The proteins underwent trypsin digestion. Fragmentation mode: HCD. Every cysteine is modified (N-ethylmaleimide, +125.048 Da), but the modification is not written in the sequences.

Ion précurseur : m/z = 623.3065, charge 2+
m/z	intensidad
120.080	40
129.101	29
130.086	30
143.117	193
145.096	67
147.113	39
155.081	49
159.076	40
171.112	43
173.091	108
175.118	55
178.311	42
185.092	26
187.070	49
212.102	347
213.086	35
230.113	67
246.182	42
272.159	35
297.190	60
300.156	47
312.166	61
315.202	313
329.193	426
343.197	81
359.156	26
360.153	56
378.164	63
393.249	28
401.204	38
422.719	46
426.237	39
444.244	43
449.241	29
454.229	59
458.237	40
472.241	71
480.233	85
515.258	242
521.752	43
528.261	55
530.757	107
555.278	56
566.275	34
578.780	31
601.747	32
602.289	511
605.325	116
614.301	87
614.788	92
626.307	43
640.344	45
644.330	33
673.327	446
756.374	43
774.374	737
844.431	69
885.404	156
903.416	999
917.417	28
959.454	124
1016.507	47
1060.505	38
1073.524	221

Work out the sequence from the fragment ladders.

Converting the precursor at m/z 623.3065 (2+) to neutral mass gives 1244.598 Da.

Beginning at water plus a proton (19.018), read the y ions from the C-terminus:
y1 175.118: +156.100 = R
y3 329.193: +154.075 = a gap (could be G + P, in either order)
y4 458.237: +129.044 = E
y5 515.258: +57.021 = G
y6 602.289: +87.031 = S
y7 673.327: +71.038 = A
y8 774.374: +101.047 = T
y9 903.416: +129.042 = E
y10 1016.507: +113.091 = L/I
y11 1073.524: +57.017 = G
End of the y ladder to MH+: 172.08 = a gap (could be A + T, in either order)

The b series goes from the N-terminus, and its starting value is a proton (1.007):
b2 173.091: +172.084 = a gap (could be A + T, in either order)
b3 230.113: +57.022 = G
b4 343.197: +113.084 = L/I
b5 472.241: +129.044 = E
b7 644.330: +172.089 = a gap (could be A + T, in either order)
b 917.417: +273.087 = an unresolved gap
MH+ - H2O - last b ion: 310.18 = an unresolved gap

That gives <172.084>GLETASGE<154.075>R; these steps do not settle the rest. Each L may be isoleucine.

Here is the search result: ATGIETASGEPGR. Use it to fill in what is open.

AT weighs 172.085, for the gap of 172.084.
PG weighs 154.074, for the gap of 154.075.
Total: 1244.600 Da calculated, 1244.598 Da from the precursor.

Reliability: 0.99
Fragment ions:
- GI-CO internal, 143.12
- a2, 145.10
- b2-H2O, 155.08
- TG internal, 159.08
- GI internal, 171.11
- b2, 173.09
- y1, 175.12
- GE internal, 187.07
- b3-H2O, 212.10
- b3, 230.11
- TGI internal, 272.16
- GIE internal, 300.16
- y3-NH3, 312.17
- a4, 315.20
- y3, 329.19
- b4, 343.20
- TGIE internal, 401.20
- a5, 444.24
- b5-H2O, 454.23
- y4, 458.24
- b5, 472.24
- y5, 515.26
- y11-H2O++, 528.26
- b6-H2O, 555.28
- y12-H2O++, 578.78
- y6, 602.29
- p-H2O++, 614.30
- p-NH3++, 614.79
- b7-H2O, 626.31
- b7, 644.33
- y7, 673.33
- y8, 774.37
- y9-H2O, 885.40
- y9, 903.42
- b10, 917.42
- y10, 1016.51
- y11, 1073.52